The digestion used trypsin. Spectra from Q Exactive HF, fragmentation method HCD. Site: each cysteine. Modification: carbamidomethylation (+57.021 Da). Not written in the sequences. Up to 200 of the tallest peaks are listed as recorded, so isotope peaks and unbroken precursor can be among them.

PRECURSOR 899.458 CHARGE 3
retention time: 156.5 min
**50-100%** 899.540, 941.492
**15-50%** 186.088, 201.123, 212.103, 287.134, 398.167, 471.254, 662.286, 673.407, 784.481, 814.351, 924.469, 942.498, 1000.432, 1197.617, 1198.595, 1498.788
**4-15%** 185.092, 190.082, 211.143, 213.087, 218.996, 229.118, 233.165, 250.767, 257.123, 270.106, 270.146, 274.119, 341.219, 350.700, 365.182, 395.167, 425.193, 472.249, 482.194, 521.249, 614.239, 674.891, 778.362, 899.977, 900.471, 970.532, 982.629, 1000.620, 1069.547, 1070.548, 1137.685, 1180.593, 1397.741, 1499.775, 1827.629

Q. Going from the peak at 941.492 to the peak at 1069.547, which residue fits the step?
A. The residue mass of glutamine (Q) is 128.059, which matches the gap of 128.055.

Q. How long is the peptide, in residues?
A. Peptide length = 25 residues.

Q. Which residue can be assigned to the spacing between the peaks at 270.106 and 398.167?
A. Difference 128.061, in line with glutamine (Q) (residue mass 128.059).

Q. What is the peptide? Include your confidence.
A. PDGQTDLSWVVTSIQQPGSHAAFVR
Assignment confidence: secure, 99%
Alternative assignments: n/a

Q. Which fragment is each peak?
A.
185.092: a2+
186.088: internal GQ
201.123: internal LS
213.087: b2+
229.118: internal DL
257.123: internal QQ
270.106: b3+
274.119: internal SW
287.134: internal GQT
350.700: y6++
398.167: b4+
471.254: y9++
482.194: b5-NH3+
521.249: internal PGSHAA
614.239: b6+
814.351: b8+
924.469: y9-NH3+
941.492: y9+
942.498: y9+ isotope
1000.432: b9+
1069.547: y10+
1070.548: y10+ isotope
1180.593: y11-NH3+
1197.617: y11+
1198.595: b11+
1397.741: y13+
1498.788: y14+